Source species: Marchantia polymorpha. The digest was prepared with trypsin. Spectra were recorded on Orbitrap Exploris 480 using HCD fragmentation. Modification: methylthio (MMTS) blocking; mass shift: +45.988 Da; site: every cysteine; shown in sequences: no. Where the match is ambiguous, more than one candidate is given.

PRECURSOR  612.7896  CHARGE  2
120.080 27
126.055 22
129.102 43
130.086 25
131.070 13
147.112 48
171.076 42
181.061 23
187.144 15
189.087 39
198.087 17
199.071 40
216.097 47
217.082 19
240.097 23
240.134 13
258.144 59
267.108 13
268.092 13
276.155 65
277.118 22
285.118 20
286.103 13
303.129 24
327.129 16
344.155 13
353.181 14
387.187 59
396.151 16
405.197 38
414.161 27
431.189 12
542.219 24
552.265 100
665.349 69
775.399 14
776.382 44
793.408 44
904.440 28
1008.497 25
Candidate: ESSQQLFEEK, 0.99
Elemental formula: C52H81N13O21 | Precursor error: -1.9 ppm | Share of listed intensity explained: 82% | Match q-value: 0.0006
Marked peaks:
120.080 27 imm(F)
126.055 22 unassigned
129.102 43 y1-H2O
130.086 25 y1-NH3
131.070 13 unassigned
147.112 48 y1
171.076 42 unassigned
181.061 23 unassigned
187.144 15 unassigned
189.087 39 a2
198.087 17 internal SQ-H2O
199.071 40 b2-H2O
216.097 47 internal SQ
217.082 19 b2
240.097 23 unassigned
240.134 13 unassigned
258.144 59 y2-H2O
267.108 13 unassigned
268.092 13 unassigned
276.155 65 y2
277.118 22 internal FE
285.118 20 internal SSQ-H2O
286.103 13 b3-H2O
303.129 24 internal SSQ
327.129 16 unassigned
344.155 13 internal SQQ
353.181 14 unassigned
387.187 59 y3-H2O
396.151 16 unassigned
405.197 38 y3
414.161 27 b4-H2O
431.189 12 internal SSQQ
542.219 24 b5-H2O
552.265 100 y4
665.349 69 y5
775.399 14 y6-H2O
776.382 44 y6-NH3
793.408 44 y6
904.440 28 y7-NH3
1008.497 25 y8